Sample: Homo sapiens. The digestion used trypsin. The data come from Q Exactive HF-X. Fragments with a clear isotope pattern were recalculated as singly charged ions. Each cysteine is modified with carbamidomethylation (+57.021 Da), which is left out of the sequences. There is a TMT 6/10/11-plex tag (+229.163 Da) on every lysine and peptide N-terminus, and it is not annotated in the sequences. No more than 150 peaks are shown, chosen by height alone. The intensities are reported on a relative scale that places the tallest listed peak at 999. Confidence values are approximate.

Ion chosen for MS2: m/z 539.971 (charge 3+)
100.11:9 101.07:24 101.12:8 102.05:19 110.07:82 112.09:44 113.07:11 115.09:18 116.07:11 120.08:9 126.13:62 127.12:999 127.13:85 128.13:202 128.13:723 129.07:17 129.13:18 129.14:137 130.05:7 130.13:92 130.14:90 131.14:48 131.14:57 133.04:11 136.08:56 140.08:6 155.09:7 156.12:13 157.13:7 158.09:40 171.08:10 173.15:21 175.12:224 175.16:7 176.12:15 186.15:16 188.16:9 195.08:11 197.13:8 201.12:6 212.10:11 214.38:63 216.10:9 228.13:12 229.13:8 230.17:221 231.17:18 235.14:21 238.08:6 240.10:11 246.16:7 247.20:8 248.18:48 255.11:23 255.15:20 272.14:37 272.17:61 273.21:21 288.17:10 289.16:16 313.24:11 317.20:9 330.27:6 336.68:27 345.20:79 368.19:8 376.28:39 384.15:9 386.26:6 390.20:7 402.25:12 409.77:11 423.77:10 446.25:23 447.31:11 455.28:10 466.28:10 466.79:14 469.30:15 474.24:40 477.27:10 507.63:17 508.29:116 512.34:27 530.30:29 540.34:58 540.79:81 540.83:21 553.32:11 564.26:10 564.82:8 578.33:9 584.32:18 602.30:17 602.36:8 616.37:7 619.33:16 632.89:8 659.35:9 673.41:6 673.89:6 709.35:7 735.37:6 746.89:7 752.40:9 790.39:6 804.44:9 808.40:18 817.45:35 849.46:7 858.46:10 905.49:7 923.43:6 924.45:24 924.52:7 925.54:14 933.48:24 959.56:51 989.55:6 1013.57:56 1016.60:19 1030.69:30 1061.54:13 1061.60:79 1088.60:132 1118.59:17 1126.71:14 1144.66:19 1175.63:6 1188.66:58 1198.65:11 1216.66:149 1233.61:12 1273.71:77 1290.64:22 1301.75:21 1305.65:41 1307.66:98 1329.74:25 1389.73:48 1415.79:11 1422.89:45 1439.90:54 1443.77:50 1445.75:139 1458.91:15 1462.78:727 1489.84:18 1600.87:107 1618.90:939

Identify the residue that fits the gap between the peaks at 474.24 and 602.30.
A residue mass of 128.06, that of glutamine (Q), matches the observed gap of 128.06.

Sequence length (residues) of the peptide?
9 residues in total.

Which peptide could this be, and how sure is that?
DEQKEQLNR
Confidence: 99%

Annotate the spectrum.
101.07 = imm(Q), 102.05 = imm(E), 112.09 = imm(R-NH3), 126.13 = reporter ion, 127.12 = reporter ion, 127.13 = reporter ion, 128.13 = reporter ion, 128.13 = reporter ion, 129.13 = reporter ion, 129.14 = reporter ion, 130.13 = reporter ion, 130.14 = reporter ion, 131.14 = reporter ion, 131.14 = reporter ion, 158.09 = y1-NH3+, 175.12 = y1+, 176.12 = y1+ isotope, 230.17 = whole tag, 231.17 = whole tag isotope, 272.14 = y2-NH3+, 289.16 = y2+, 317.20 = a1+, 345.20 = b1+, 402.25 = y3+, 446.25 = a2+, 474.24 = b2+, 530.30 = y4+, 602.30 = b3+, 659.35 = y5+, 959.56 = b4+, 1016.60 = y6+, 1088.60 = b5+, 1144.66 = y7+, 1188.66 = a6+, 1198.65 = b6-H2O+, 1216.66 = b6+, 1273.71 = y8+, 1301.75 = a7+, 1329.74 = b7+, 1415.79 = a8+, 1443.77 = b8+

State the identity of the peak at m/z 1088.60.
The peak at m/z 1088.60 is the ion b5+, which here means the first 5 residues (DEQKE), charge 1+.